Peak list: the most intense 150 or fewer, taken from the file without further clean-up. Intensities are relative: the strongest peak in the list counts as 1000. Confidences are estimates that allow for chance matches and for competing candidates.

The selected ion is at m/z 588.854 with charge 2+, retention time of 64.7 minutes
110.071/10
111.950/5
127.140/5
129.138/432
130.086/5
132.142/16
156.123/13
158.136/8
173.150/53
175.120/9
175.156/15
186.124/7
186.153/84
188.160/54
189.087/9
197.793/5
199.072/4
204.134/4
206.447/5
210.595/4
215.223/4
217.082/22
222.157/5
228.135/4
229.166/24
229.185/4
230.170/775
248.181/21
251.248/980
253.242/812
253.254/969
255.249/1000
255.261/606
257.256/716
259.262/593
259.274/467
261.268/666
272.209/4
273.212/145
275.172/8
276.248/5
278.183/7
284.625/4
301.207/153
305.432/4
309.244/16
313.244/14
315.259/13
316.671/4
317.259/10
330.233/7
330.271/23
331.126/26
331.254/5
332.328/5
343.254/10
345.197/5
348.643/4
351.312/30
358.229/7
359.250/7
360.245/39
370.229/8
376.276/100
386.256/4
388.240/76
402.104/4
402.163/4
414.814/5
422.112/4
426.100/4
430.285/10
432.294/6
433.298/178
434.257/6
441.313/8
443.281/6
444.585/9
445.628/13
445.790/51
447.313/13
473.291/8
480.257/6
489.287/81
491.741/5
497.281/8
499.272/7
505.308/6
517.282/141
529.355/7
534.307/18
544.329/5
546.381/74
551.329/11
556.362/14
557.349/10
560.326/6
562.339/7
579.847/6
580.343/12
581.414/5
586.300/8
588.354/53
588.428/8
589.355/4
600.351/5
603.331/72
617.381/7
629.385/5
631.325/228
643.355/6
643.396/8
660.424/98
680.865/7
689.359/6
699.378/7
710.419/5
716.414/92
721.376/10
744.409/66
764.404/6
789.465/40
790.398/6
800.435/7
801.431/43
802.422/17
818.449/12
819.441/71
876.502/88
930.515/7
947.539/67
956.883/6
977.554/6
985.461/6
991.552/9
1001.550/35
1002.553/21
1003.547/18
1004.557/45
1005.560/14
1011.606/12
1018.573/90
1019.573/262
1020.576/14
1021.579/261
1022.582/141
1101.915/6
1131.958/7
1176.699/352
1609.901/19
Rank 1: (tmt)-ASENLGK(tmt) (0.90)
Modified residues: a TMT 6/10/11-plex tag on the N-terminus and a TMT 6/10/11-plex tag on K7
Monoisotopic mass: 1175.6916 Da
Explained intensity: 27%
Bond coverage: 6 of 6
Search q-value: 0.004
Protein's organism: Mytilus galloprovincialis
Order not shown by the fragments: none
Ions assigned: 129.138 tag reporter | 230.170 tag ion | 273.212 a1 | 301.207 b1 | 359.250 y1-NH3 | 360.245 a2 | 370.229 b2-H2O | 376.276 y1 | 388.240 b2 | 433.298 y2 | 489.287 a3 | 499.272 b3-H2O | 517.282 b3 | 529.355 y3-NH3 | 546.381 y3 | 579.847 prec-H2O++ | 580.343 prec-NH3++ | 603.331 a4 | 631.325 b4 | 643.396 y4-NH3 | 660.424 y4 | 716.414 a5 | 744.409 b5 | 789.465 y5 | 801.431 b6 | 876.502 y6 | 1176.699 prec

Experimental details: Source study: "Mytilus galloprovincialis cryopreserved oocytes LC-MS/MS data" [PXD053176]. Source organism: Mytilus galloprovincialis. Recorded for this sample: material: oocytes; multiplexed conditions: seawater control, DMSO 1.5 M, ethylene glycol 1.5 M, each cryoprotectant with flash freezing or monitored slow freezing; fraction: 4. The peptides result from digestion with trypsin. The spectra were recorded on LTQ Orbitrap Elite.